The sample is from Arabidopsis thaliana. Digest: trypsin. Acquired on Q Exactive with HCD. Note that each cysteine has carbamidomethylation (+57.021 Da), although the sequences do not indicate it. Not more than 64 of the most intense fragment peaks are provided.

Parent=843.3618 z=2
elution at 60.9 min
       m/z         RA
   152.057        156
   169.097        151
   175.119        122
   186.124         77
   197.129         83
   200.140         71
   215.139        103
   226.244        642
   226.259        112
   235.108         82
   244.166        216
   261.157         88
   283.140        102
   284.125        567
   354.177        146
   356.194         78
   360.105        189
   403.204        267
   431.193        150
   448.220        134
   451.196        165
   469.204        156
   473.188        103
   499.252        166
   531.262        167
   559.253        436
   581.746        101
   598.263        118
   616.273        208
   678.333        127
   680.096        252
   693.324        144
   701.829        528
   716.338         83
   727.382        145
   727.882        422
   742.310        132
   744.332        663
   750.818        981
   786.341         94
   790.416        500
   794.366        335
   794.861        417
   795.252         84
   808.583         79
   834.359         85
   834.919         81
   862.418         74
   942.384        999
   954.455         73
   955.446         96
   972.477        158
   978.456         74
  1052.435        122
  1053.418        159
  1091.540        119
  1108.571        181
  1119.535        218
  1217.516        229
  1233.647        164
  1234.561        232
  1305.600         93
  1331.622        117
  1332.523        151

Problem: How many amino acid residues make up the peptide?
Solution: The peptide has 17 residues.

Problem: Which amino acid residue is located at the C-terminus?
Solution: Arginine, written R.

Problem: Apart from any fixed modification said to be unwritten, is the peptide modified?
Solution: Yes. What should be reported: phosphorylation on S10.

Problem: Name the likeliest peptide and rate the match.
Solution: GGAPADFQPS[+79.9663]FQGGGGR
Posterior probability: 99%

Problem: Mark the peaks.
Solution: 942.384 = y9+; 750.818 = y14++; 744.332 = b8+; 284.125 = int PAD; 701.829 = y14-H3PO4++; 559.253 = int PADFQ; 794.861 = parent-H3PO4++ iso1; 794.366 = parent-H3PO4++; 403.204 = y5+; 1234.561 = y12-H3PO4+; 1217.516 = y11+; 1119.535 = y11-H3PO4+; 616.273 = b7+; 531.262 = y6+; 451.196 = b6-H2O+; 1053.418 = y10-NH3+; 972.477 = y10-H3PO4+; 469.204 = b6+; 169.097 = int AP; 1332.523 = y12+; 431.193 = int PADF; 354.177 = b5+; 742.310 = y14-NH3++; 678.333 = y7+; 175.119 = y1+; 1052.435 = y10-H2O+; 598.263 = b7-H2O+; 283.140 = b4+; 786.341 = y15++; 1305.600 = y13-H3PO4+; 834.359 = parent-H2O++; 716.338 = a8+

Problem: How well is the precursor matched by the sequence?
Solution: Expected m/z 843.3570; deviation +5.7 ppm.

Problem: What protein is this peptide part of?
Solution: Small ribosomal subunit protein eS10z (RPS10A, Q9SW09), residues 140 to 156 (other genes whose proteins hold it: 3).

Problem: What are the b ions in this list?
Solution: b4, b5, b6, b7 and b8.